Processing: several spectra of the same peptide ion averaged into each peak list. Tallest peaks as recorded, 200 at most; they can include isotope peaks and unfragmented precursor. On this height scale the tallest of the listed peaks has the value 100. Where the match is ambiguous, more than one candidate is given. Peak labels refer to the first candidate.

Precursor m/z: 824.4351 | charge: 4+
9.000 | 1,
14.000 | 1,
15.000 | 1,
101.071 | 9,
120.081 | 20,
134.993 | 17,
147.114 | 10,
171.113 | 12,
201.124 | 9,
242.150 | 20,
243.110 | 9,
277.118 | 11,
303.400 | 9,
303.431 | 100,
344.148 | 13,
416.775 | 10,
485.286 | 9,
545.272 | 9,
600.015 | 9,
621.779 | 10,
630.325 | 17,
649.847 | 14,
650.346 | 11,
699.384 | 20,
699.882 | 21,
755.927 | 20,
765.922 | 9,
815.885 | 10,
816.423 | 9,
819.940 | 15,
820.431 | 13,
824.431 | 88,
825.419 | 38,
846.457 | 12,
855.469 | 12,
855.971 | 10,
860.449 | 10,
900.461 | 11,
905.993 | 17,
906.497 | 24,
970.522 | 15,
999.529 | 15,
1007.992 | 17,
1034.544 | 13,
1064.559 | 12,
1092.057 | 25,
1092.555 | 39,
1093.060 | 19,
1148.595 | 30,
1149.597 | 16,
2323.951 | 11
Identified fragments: 101.071 (immonium Q) | 171.113 (b2) | 242.150 (b3) | 485.286 (y8^2+) | 545.272 (b6) | 649.847 (y11^2+) | 650.346 (y11^2+ isotope) | 699.384 (y12^2+) | 699.882 (y12^2+ isotope) | 755.927 (y13^2+) | 824.431 (prec^4+) | 846.457 (y15-H2O^2+) | 855.469 (y15^2+) | 855.971 (y15^2+ isotope) | 900.461 (b9) | 905.993 (y16^2+) | 906.497 (y16^2+ isotope) | 970.522 (y17^2+) | 999.529 (b10) | 1034.544 (y18^2+) | 1092.057 (y19^2+) | 1092.555 (y19^2+ isotope) | 1093.060 (y19^2+ 2nd isotope) | 1148.595 (y20^2+)
Ranked matches:
- LGAMATINQVIDQETAQLVAEEM(ox)GHKVILR (prob. 99%)
Mods: oxidation on M23
Elemental formula: C141H240N40O46S2
Theoretical neutral mass: 3293.7112 Da
Matched intensity: 54%
From protein: Translation initiation factor IF-2 (infB, P0A705)
Position in protein: 339-368
Species: Escherichia coli

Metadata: The sample was sourced from Escherichia coli. Fragmentation = HCD.